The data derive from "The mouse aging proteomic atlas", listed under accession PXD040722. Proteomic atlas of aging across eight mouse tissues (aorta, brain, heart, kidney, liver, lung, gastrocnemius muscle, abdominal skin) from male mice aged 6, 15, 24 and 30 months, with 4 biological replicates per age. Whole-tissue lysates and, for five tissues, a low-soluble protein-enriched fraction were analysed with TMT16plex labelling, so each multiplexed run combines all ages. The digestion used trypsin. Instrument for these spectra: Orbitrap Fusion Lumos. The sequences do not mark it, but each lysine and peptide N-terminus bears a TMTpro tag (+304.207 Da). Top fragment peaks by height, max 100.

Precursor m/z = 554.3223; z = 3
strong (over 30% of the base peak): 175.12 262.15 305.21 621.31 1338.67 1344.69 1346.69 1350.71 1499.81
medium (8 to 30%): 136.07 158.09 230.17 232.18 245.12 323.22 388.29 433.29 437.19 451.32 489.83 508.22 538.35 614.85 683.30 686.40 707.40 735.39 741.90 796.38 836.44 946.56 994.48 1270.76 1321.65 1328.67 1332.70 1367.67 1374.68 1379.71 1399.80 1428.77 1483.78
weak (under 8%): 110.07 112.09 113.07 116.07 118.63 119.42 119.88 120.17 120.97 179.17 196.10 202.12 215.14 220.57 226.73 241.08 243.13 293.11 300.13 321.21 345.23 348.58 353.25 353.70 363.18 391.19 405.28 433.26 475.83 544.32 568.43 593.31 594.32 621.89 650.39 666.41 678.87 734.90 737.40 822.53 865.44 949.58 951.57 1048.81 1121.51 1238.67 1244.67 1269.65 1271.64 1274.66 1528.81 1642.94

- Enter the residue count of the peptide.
  It has 8 residues.

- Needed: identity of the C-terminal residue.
  Arginine, i.e. R.

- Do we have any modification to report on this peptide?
  The answer is no.

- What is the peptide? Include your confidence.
  QKIEYESR
Chance of being right: 99%

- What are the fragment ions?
  112.09 -> imm R-NH3; 136.07 -> imm Y; 158.09 -> y(1)-NH3; 175.12 -> y(1); 245.12 -> y(2)-NH3; 262.15 -> y(2); 305.21 -> tag ion; 391.19 -> y(3); 405.28 -> a(1); 433.29 -> b(2)++; 489.83 -> b(3)++; 614.85 -> y(7)++; 683.30 -> y(5); 796.38 -> y(6); 1270.76 -> b(5); 1399.80 -> b(6)

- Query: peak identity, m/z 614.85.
  mz=614.85; ion=y(7)++; description=the last 7 residues (KIEYESR), charge 2+

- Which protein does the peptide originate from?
  Rho GTPase-activating protein 24 (Arhgap24, Q8C4V1), residues 657 to 664.